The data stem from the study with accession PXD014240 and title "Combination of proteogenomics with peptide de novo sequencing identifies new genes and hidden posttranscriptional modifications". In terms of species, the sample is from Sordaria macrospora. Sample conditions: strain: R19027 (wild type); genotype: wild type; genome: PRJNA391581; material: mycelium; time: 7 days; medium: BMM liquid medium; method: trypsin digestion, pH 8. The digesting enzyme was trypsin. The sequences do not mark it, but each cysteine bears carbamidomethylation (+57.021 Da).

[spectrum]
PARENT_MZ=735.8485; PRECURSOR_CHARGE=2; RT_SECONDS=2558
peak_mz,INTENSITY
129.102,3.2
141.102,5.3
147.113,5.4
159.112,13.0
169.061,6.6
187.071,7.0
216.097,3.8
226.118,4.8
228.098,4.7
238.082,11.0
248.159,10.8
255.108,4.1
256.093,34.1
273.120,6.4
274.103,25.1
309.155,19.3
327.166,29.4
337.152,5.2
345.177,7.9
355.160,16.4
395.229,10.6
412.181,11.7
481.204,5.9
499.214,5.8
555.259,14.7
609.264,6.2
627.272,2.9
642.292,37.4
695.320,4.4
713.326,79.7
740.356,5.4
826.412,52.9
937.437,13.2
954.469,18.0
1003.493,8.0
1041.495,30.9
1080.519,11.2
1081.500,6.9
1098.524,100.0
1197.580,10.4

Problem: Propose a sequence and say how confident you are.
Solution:
* EGSVGSQIASCFTK (prob. 99%)

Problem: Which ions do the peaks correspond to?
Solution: 129.102 = y1-H2O, 147.113 = y1, 169.061 = b2-H2O, 187.071 = b2, 216.097 = int(SQ), 248.159 = y2, 255.108 = int(GSQ-H2O), 256.093 = b3-H2O, 273.120 = int(GSQ), 274.103 = b3, 355.160 = b4-H2O, 395.229 = y3, 412.181 = b5-H2O, 499.214 = b6-H2O, 555.259 = y4, 627.272 = b7-H2O, 642.292 = y5, 695.320 = y6-H2O, 713.326 = y6, 740.356 = b8-H2O, 826.412 = y7, 937.437 = y8-NH3, 954.469 = y8, 1041.495 = y9, 1080.519 = y10-H2O, 1081.500 = y10-NH3, 1098.524 = y10, 1197.580 = y11

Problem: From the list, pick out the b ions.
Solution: b2 and b3.

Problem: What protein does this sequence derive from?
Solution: CREG-like beta-barrel domain-containing protein (SMACR_05242, A0A8S8ZVR1), residues 252 to 265.

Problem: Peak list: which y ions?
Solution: y1, y2, y3, y4, y5, y6, y7, y8, y9, y10 and y11.